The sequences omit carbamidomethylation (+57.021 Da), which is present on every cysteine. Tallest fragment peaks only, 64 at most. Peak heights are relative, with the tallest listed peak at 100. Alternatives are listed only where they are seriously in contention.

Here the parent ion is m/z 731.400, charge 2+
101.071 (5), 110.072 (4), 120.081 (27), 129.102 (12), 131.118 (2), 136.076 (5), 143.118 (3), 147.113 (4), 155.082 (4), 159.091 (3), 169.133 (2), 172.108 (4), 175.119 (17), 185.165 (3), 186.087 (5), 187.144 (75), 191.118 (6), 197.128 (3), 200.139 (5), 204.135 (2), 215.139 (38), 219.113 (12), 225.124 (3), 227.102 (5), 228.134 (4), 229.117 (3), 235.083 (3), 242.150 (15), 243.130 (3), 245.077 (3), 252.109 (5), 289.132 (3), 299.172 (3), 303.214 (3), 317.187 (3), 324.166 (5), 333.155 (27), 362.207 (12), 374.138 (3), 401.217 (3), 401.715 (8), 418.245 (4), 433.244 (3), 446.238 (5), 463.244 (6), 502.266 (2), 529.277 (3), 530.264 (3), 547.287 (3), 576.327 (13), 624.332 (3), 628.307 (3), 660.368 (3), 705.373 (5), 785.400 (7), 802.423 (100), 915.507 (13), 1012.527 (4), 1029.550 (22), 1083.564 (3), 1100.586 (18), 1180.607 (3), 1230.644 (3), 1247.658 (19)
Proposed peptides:
  TIFANLPEICKR (0.99)
PTMs: only the fixed ones
Molecular formula: C65H108N18O18S
Intensity explained: 81%
Bonds covered: 10 of 11
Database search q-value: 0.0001
From protein: Eukaryotic translation initiation factor 2 beta subunit (NCU04640, V5IMJ8)
Residues: 209-220
Precursor neutral mass: 1460.785 Da
Interpreted peaks:
802.423 y6
187.144 a2
215.139 b2
120.081 immonium F
333.155 internal FAN
1029.550 y8
1247.658 y10
1100.586 y9
175.119 y1
915.507 y7
576.327 y4
219.113 internal FA
362.207 b3
401.715 y6^2+
785.400 y6-17
191.118 internal FA-28
463.244 y3
186.087 internal AN
227.102 internal PE
200.139 internal NL-28
705.373 y5
446.238 internal IFAN
1012.527 y8-17
228.134 internal NL
1083.564 y9-17
529.277 b5-18
628.307 internal PEICK
624.332 y10^2+
433.244 b4
530.264 b5-17
303.214 y2
289.132 internal CK
197.128 b2-18
660.368 b6
299.172 internal ANL
547.287 b5

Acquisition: The origin of the sample is Neurospora crassa. Sample conditions: strain: FGSC 2489; genotype: wild type; medium: Vogel's salts, pre-grown on 2% sucrose; treatment: glucomannodextrins; dose: 2 mM; time: 2 minute. Protein digestion was performed with trypsin. Recorded on Q Exactive.